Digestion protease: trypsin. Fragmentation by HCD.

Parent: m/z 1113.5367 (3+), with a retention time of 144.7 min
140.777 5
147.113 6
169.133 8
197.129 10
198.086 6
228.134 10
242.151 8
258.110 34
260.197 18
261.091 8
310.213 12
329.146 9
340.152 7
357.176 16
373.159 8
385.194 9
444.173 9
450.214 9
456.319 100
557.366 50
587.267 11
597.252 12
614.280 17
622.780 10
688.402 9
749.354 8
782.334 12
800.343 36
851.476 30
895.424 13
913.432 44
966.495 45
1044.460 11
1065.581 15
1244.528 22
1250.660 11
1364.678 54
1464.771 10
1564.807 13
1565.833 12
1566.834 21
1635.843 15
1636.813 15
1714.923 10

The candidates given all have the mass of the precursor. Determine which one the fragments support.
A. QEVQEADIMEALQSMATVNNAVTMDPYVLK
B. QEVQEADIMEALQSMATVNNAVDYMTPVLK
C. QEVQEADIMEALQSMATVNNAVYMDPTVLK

B (QEVQEADIMEALQSMATVNNAVDYMTPVLK). In terms of matched b and y ions, the counts are 15 for A, 19 for B and 16 for C.

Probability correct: 99%
Matched peaks: 147.113 y1+, 260.197 y2+, 456.319 y4+, 557.366 y5+, 688.402 y6+, 851.476 y7+, 966.495 y8+, 1065.581 y9+, 1250.660 y11+, 1364.678 y12+, 1564.807 y14+, 1635.843 y15+, 258.110 b2+, 357.176 b3+, 614.280 b5+, 800.343 b7+, 913.432 b8+, 1044.460 b9+, 1244.528 b11+, 340.152 b3-NH3+, 597.252 b5-NH3+, 782.334 b7-H2O+, 895.424 b8-H2O+, 169.133 internal PV-CO, 197.129 internal PV, 228.134 internal VQ, 242.151 internal LQ, 261.091 internal ME, 310.213 internal PVL, 329.146 internal QEA, 444.173 internal QEAD